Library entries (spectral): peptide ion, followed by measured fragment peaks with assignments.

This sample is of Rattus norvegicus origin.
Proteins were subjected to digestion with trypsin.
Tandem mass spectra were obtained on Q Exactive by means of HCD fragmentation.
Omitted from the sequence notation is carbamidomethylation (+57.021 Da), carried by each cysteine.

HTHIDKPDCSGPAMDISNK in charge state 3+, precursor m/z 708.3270
[147.112, 31] (y1)
[166.097, 35]
[175.119, 24]
[185.092, 10] (int. PD-CO)
[194.093, 11]
[195.088, 27]
[196.561, 9]
[200.140, 12]
[209.092, 11]
[211.119, 17] (a2)
[213.086, 15] (int. PD)
[213.435, 10]
[221.044, 10]
[221.104, 11] (b2-H2O)
[223.156, 14]
[226.119, 20] (int. GPA)
[239.114, 100] (b2)
[244.129, 18] (y2-NH3)
[251.152, 18]
[261.156, 30] (y2)
[278.116, 13]
[300.811, 14]
[314.134, 21]
[331.162, 15] (y3-NH3)
[348.189, 55] (y3)
[366.178, 10] (int. HID)
[376.171, 15] (b3)
[438.727, 11]
[461.268, 43] (y4)
[519.459, 10]
[562.296, 14]
[601.336, 20]
[604.287, 17] (b5)
[605.280, 15]
[644.360, 16]
[690.377, 13]
[716.137, 10]
[724.947, 10]
[732.383, 11] (b6)
[778.382, 15] (y7)
[832.857, 13]
[875.423, 22] (y8)
[932.445, 33] (y9)
[1019.473, 14] (y10)
[1075.530, 12]
[1179.509, 20] (y11)
[1391.583, 27] (y13)
P(correct): 0.99